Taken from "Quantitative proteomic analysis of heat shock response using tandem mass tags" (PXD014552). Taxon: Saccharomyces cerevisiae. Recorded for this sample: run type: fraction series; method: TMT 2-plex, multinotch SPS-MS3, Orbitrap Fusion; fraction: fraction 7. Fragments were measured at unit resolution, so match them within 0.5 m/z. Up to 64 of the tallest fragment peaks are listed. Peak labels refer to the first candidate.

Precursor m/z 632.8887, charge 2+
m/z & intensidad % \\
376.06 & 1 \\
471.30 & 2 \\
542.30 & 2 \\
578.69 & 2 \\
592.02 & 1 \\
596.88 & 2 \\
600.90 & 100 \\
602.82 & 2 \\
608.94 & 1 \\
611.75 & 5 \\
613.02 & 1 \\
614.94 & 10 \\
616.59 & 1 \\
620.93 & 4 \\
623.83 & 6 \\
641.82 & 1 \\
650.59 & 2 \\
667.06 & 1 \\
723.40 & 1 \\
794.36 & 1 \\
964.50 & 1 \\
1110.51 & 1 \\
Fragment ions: -
Best match: no peptide assigned
Observed mass: 1263.763 Da